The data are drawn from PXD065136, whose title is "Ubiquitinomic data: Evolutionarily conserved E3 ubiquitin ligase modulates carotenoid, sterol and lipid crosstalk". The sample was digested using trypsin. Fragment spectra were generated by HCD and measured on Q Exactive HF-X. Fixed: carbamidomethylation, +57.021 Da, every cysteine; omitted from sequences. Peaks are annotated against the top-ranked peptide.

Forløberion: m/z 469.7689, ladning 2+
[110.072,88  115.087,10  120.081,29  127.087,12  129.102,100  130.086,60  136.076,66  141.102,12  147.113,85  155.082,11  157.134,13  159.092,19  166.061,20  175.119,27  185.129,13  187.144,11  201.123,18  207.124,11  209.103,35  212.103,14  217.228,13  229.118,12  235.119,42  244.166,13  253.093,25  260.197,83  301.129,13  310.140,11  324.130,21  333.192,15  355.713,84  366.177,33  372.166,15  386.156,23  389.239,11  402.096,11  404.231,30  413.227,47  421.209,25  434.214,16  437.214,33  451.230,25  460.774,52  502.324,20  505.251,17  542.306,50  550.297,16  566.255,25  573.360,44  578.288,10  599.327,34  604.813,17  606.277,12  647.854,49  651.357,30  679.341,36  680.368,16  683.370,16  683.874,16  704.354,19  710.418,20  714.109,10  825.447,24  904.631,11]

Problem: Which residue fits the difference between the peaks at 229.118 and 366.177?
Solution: The gap is 137.059, which matches histidine (H), residue mass 137.059.

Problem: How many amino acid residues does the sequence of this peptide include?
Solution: Length: 8 residues.

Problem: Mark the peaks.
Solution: y1 +K (147.113), y2 +L (260.197), y3 +E (389.239), y4 +I (502.324), y5 +A (573.360), y6 +H (710.418), y6²⁺ (355.713), y7 +D (825.447), y7²⁺ (413.227), b2 +ID (229.118), b3 +H (366.177), b4 +A (437.214), b5 +I (550.297), b6 +E (679.341), y1-H2O (129.102), y1-NH3 (130.086), a2 (201.123), int. DHA (324.130), int. HAIE (451.230), imm(H) (110.072)

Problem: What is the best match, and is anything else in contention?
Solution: IDHAIELK
Posterior probability: 99%

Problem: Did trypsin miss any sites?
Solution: The peptide contains none.

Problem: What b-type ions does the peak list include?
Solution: b2, b3, b4, b5 and b6.